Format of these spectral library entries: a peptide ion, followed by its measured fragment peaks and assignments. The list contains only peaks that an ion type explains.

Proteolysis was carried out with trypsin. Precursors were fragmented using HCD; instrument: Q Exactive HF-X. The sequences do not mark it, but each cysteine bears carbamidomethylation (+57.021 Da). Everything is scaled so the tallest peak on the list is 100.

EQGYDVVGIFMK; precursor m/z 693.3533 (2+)
102.057 30 a1+
120.083 11 imm(F)
129.104 13 y1-H2O+
130.088 13 y1-NH3+
136.078 78 imm(Y)
147.115 38 y1+
187.110 4 internal-DV-CO
193.100 38 internal-GY-CO
215.106 5 internal-DV
221.095 10 internal-GY
240.101 100 b2-H2O+
241.083 19 b2-NH3+
258.112 31 b2+
260.147 6 y2-H2O+
270.185 5 internal-VGI
278.157 42 y2+
297.124 76 b3-H2O+
315.135 11 b3+
318.185 21 internal-GIF
336.124 44 internal-GYD
371.197 14 internal-DVVG
417.257 6 internal-VGIF
425.228 95 y3+
435.195 10 internal-GYDV
449.230 4 internal-GIFM
460.188 18 b4-H2O+
538.315 13 y4+
575.218 55 b5-H2O+
595.336 99 y5+
619.823 6 y11-H2O++
674.288 12 b6-H2O+
793.475 42 y7+
908.503 74 y8+
1071.565 13 y9+
1128.591 65 y10+
Confidence: secure

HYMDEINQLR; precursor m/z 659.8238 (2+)
110.073 100 imm(H)
136.078 48 imm(Y)
158.095 7 y1-NH3+
175.121 60 y1+
273.138 63 a2+
301.134 69 b2+
414.165 16 b3-H2O+
432.176 5 b3+
530.312 6 y4+
650.819 12 precursor-H2O++
676.243 5 b5+
772.442 20 y6+
887.469 24 y7+
1018.512 81 y8+
1181.578 50 y9+
Confidence: secure

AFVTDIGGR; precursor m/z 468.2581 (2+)
120.083 100 imm(F)
158.095 6 y1-NH3+
175.122 25 y1+
191.121 97 a2+
219.116 71 b2+
228.137 18 internal-IGG
272.138 7 y3-NH3+
286.145 8 internal-DIG
289.166 13 y3+
318.185 8 b3+
402.252 57 y4+
517.280 31 y5+
618.329 91 y6+
717.398 75 y7+
Confidence: secure

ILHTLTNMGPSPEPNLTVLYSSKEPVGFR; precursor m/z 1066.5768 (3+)
110.073 34 imm(H)
175.122 20 y1+
228.138 94 internal-NL
364.239 69 b3+
408.230 19 y7-NH3++
465.289 45 b4+
560.364 29 b5-H2O+
575.339 64 y5+
578.375 32 b5+
585.311 17 y10++
641.856 18 y11++
679.424 23 b6+
704.383 39 y6+
793.474 24 b7+
904.003 59 y16++
919.514 27 y8+
924.510 57 b8+
981.532 43 b9+
991.191 28 y27+++
1006.545 64 y9+
1017.052 42 y18++
1060.561 31 y19++
1109.102 53 y20++
1137.614 94 y21++
1169.612 67 y10+
1203.135 30 y22++
1282.697 57 y11+
1310.675 31 y24++
1367.213 17 y25++
1374.688 100 b13-NH3+
1381.761 18 y12+
1391.719 36 b13+
1482.814 21 y13+
Confidence: secure

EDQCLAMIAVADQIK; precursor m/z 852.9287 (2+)
101.073 23 imm(Q)
129.104 34 y1-H2O+
130.088 20 y1-NH3+
147.115 49 y1+
355.129 34 b3-H2O+
373.141 19 b3+
503.289 24 y4+
515.162 31 b4-H2O+
533.173 20 b4+
574.327 52 y5+
628.250 16 b5-H2O+
673.398 35 y6+
699.284 22 b6-H2O+
717.296 15 b6+
744.436 93 y7+
857.523 59 y8+
988.565 78 y9+
1059.601 100 y10+
1172.688 39 y11+
1332.725 19 y12+
Confidence: secure